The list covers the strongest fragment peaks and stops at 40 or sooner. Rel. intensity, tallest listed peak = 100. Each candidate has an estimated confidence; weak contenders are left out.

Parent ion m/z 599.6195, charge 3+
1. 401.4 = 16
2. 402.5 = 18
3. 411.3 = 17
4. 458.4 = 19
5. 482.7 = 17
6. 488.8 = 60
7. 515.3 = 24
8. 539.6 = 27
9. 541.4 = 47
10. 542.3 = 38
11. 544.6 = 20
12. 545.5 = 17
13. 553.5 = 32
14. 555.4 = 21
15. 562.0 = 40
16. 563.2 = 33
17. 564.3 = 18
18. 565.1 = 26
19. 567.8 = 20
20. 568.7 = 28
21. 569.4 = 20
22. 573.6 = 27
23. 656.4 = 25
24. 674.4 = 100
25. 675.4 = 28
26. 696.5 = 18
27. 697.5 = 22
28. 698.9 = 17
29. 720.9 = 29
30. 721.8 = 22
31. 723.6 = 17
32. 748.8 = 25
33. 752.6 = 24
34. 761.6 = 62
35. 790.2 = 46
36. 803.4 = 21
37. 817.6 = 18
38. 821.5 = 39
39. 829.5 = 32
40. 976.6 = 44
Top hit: (cam)-TVEQSLNFFGTDPER (25%); TVE(cam)QSLNFFGTDPER (10%)
The site of the modification is ambiguous.
Peak annotations, assuming the first: 401.4 is y3 | 674.4 is y6 | 821.5 is y7 | 411.3 is y7^2+ | 515.3 is b4 | 829.5 is b7 | 976.6 is b8 | 488.8 is b8^2+ | 698.9 is b12^2+ | 656.4 is y6-18 | 553.5 is b9-18^2+ | 675.4 is y6 13C

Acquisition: The sample material stems from Drosophila melanogaster. Sample conditions: material: brain (adult neurons); genotype: elavGS-driven polyPR (90-100 repeats) with GSTAP tag; treatment: bait: polyPR; extract: tandem affinity purification (GSTAP). Peptides were produced with trypsin as the protease. The fragmentation method was CID, and the measurements were made on LTQ Orbitrap Velos. Fragment masses are of low resolution, good to about 0.5 m/z.